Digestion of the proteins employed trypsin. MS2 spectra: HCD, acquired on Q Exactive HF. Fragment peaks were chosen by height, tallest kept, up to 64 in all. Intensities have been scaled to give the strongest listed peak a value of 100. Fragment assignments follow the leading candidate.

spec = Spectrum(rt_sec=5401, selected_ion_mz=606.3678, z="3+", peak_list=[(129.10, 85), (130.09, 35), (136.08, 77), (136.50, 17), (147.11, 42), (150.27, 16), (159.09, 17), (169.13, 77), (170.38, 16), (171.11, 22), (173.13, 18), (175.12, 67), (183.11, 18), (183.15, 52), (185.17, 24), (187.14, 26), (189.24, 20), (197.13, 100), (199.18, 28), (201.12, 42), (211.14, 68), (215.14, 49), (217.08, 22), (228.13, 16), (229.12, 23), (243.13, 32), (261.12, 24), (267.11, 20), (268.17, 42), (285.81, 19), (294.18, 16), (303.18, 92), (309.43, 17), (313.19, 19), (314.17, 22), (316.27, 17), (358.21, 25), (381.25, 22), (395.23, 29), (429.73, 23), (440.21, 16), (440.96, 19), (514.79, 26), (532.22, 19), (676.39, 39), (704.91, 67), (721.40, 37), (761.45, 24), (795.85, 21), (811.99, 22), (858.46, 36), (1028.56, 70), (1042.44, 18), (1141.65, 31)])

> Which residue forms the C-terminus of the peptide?
Arginine [R].

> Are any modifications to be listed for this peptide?
None.

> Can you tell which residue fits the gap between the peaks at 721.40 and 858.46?
The observed gap, 137.06, agrees with the residue mass of histidine (H), 137.06.

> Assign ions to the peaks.
  175.12 y1+
  721.40 y7+
  858.46 y8+
  429.73 y8++
  1028.56 y10+
  514.79 y10++
  1141.65 y11+
  676.39 y13++
  704.91 y14++
  761.45 y15++
  197.13 b2+
  169.13 a2+
  268.17 int. IGP
  381.25 int. IGPI

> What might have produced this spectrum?
VPVIGPILGLHGLFATGR (very strong)

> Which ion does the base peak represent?
For m/z 197.13, the assignment is b2+: the first 2 residues (VP), charge 1+.

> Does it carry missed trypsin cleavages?
None present.

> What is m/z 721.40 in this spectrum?
Ion: y7+. m/z: 721.40. Corresponds to the last 7 residues (GLFATGR), charge 1+.

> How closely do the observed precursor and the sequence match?
Calculated m/z 606.3647 implies an error of +5.1 ppm.